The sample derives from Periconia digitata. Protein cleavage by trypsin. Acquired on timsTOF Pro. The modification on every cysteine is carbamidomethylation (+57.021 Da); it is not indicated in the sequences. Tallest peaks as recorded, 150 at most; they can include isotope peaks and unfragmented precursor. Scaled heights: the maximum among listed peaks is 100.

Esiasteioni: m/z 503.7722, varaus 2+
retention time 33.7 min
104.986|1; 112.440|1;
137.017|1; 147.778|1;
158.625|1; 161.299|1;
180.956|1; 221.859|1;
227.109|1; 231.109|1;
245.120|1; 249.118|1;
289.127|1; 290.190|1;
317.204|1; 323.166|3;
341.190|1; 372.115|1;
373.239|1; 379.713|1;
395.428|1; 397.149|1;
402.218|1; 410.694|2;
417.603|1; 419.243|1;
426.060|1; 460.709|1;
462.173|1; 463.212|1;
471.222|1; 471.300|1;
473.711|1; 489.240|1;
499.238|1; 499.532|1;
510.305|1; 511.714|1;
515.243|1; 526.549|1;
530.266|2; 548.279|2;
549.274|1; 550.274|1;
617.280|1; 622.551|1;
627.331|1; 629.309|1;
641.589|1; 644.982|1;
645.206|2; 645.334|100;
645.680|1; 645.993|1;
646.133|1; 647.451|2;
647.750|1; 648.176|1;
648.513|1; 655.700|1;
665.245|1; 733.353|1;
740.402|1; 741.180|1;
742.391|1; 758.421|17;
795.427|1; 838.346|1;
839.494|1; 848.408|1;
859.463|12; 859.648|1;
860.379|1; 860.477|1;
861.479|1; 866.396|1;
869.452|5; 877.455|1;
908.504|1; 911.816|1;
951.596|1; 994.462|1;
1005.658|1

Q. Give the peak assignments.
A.
y3 +LMR 419.24
y4 +E 548.28
y5 +P 645.33
y5^2 323.17
y6 +I 758.42
y6^2 379.71
y7 +T 859.46
b2 +FT 249.12
y2-17 289.13
y3-17 402.22
y4-18 530.27
y5-18 627.33
y6-18 740.40
b2-18 231.11
int PELM 471.22

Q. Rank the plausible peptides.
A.
#1 FTIPELMR (prob. 99%)

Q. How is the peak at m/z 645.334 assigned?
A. Assignment for m/z 645.334: y5, i.e. the last 5 residues (PELMR), charge 1+.

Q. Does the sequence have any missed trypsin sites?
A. Count: 0.